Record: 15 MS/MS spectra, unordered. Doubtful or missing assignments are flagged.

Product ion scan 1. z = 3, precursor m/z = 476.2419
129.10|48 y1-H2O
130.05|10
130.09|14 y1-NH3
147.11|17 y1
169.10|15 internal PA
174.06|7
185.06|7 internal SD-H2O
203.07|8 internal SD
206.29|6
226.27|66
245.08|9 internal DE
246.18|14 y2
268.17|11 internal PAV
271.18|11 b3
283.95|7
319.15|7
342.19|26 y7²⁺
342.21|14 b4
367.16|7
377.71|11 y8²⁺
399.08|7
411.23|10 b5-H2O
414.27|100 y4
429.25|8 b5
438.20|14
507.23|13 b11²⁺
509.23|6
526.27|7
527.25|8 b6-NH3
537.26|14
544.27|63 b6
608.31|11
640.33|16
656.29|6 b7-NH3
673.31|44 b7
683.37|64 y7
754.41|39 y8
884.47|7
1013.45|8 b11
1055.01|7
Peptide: KAAASDEAAT(-h2o)DPAVK, low, 60% / KAAASDEAATD(-h2o)PAVK, very low, 30%
Positional isomers that this scan does not fully resolve.
Protein: TROVE domain-containing protein (CHLRE_17g726850v5, A0A2K3CQP7) | Residues: 388-402

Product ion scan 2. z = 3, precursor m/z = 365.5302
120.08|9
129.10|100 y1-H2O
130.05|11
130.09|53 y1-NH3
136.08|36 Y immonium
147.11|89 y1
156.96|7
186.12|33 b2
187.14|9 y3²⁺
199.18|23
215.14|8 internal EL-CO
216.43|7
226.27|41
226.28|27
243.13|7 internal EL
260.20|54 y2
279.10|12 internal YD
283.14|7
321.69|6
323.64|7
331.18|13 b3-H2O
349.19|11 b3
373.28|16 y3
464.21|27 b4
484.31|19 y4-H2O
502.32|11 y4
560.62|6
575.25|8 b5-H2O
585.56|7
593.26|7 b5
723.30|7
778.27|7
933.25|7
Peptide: GKYDEELIK, very high, 99%
Mods: none | Error: +2.9 ppm | Protein: Fructose-bisphosphate aldolase 1, chloroplastic (ALDCHL, Q42690) | Residues: 28-36

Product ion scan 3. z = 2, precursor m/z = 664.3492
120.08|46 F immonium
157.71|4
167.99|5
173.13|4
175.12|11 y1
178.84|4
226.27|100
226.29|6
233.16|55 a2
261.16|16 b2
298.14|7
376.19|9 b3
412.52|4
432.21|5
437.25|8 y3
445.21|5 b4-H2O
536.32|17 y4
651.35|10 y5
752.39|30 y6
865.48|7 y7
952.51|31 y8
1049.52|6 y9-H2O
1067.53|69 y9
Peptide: FIDSLTN(deam)VYVR, very high, 99%
Mods: deamidation on N7 | Error: +1.4 ppm | Protein: isoleucine--tRNA ligase (CHLRE_16g651750v5, A8J9F3) | Residues: 750-760

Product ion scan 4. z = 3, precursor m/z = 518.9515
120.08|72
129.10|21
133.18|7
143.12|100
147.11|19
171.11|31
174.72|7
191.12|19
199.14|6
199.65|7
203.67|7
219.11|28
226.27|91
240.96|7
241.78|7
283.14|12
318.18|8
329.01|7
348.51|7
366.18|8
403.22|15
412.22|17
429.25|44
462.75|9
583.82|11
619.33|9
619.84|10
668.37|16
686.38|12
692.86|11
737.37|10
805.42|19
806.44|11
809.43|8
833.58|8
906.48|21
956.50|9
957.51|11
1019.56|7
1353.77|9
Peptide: no confident match

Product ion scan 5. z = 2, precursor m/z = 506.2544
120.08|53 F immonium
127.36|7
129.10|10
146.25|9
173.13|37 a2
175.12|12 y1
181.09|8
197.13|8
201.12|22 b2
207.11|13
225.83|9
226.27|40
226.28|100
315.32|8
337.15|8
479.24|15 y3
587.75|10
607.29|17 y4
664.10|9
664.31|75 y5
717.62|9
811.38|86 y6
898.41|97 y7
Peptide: ISFGQW(kyn)NR, high, 90%
Mods: oxidation to kynurenine on W6 | Error: +0.9 ppm

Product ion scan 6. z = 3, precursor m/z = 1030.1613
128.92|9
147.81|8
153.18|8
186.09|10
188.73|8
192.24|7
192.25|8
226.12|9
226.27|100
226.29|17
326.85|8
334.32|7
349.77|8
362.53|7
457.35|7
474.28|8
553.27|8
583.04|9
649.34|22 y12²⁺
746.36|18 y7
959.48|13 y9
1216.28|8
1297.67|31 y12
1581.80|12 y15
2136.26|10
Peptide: EDAYSSN(deam)GLIAEANAGNLPQINVAEGEVNK, low, 45% / EDAYSSNGLIAEAN(deam)AGNLPQINVAEGEVNK, very low, 5%

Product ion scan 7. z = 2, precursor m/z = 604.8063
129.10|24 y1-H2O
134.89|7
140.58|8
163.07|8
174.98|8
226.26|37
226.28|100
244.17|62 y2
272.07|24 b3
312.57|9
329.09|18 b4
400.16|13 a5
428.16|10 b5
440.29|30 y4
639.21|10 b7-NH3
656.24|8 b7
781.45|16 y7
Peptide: C(pyrocam)GAGVNNIPVPK, moderate, 70%

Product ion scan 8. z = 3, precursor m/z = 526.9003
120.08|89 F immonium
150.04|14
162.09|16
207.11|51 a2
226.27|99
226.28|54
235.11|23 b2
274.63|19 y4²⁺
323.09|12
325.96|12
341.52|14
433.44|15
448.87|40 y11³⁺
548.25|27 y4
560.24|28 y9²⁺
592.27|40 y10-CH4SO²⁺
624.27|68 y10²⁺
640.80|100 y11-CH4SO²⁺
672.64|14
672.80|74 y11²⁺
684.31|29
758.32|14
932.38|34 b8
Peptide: FSPQSSFEVPM(ox)ER plus a sodium ion in place of a proton (+21.982 Da), site not determined, low, 40%

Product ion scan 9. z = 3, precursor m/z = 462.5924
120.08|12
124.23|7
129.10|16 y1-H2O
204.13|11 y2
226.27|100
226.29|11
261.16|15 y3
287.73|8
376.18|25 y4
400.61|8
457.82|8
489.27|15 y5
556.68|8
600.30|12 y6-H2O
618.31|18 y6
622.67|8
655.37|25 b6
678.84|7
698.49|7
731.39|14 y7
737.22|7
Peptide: AKLDQVIELN(deam)GGK, very high, 99%
Mods: deamidation on N10 | Error: -0.6 ppm

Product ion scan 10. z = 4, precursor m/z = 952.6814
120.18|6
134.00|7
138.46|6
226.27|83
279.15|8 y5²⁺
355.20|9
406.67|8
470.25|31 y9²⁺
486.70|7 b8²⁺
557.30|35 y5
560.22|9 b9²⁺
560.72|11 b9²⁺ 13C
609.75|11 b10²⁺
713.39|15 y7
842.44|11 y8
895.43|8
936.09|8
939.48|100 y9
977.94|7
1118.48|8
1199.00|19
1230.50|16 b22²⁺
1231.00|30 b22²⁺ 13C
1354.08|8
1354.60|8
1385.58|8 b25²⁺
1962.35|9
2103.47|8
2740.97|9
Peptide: MRDVM(diox)SYGM(ox)VLC(cam)ASDDAHGTVDPVNVPEGVPVGER, very low, 20% / M(diox)RDVMSYGM(ox)VLC(cam)ASDDAHGTVDPVNVPEGVPVGER, very low, 15%
Positional isomers that this scan does not fully resolve.

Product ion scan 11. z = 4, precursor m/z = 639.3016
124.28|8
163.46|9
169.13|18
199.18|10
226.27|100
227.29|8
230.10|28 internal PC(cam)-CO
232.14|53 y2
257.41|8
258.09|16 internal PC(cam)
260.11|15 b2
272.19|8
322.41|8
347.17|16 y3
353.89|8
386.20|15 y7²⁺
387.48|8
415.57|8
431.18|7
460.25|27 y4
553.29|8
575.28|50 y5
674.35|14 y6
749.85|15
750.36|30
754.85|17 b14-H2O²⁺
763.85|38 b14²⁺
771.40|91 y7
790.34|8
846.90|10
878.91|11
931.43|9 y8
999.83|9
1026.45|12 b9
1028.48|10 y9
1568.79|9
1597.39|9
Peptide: VC(cam)LAHGVC(cam)EKGDSLPC(cam)PVDLN(deam)GR, high, 90%
Mods: carbamidomethylation on C2, carbamidomethylation on C8, carbamidomethylation on C16 and deamidation on N21 | Error: -0.0 ppm | Protein: isoleucine--tRNA ligase (CHLRE_16g651750v5, A8J9F3) | Residues: 358-380

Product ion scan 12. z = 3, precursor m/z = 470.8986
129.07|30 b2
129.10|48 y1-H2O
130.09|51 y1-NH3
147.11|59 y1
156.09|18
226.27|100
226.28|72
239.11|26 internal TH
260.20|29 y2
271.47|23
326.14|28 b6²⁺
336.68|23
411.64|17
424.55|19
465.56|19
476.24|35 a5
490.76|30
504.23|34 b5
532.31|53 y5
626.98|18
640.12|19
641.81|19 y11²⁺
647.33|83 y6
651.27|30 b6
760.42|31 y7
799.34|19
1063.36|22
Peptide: GATHHM(ox)IN(deam)GTNLK, very high, 98%
Mods: oxidation on M6 and deamidation on N8 | Error: +1.3 ppm | Protein: Phosphoglycerate dehydrogenase (CHLRE_07g344400v5, A0A2K3DKV5) | Residues: 299-311

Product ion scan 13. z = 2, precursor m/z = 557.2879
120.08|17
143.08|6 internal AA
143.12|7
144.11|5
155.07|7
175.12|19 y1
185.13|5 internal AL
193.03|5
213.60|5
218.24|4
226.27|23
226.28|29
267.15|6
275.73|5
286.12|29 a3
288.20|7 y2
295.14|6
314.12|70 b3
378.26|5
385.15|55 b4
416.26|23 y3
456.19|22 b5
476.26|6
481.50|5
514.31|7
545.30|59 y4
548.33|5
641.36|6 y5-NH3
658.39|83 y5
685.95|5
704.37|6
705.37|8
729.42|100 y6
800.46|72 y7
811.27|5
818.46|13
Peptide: C(pyrocam)AVAALEQLR, moderate, 70%

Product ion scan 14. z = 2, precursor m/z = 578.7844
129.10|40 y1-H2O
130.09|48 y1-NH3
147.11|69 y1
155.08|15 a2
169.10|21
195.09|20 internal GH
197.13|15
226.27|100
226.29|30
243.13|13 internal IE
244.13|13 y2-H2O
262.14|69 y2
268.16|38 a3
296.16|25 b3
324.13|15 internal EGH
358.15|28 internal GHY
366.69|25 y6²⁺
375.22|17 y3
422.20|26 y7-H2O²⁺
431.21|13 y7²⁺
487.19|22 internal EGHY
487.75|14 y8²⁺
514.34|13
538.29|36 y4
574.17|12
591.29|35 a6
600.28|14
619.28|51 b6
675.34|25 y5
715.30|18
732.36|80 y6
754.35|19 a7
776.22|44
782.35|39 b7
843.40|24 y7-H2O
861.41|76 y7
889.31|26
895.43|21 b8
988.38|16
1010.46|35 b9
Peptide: (pyro)-EAIEGHYIDK, moderate, 75%

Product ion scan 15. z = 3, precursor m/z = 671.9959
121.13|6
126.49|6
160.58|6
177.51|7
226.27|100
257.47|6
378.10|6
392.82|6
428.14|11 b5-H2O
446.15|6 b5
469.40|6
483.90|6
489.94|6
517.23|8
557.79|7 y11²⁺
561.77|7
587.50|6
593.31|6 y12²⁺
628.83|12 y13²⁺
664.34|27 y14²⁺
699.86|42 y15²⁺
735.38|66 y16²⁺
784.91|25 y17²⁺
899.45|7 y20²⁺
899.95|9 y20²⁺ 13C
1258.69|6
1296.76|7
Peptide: TN(deam)GGDVAAAAAGGTQAGRPTNR, high, 90%
Mods: deamidation on N2 | Error: +1.7 ppm | Protein: POPLD domain-containing protein (CHLRE_04g214690v5, A0A2K3DTS7) | Residues: 123-144

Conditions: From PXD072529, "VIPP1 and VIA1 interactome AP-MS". Species listed for the study: Synechocystis sp. PCC 6803 and Chlamydomonas reinhardtii. Protein cleavage by trypsin. The peptide ions were fragmented by HCD.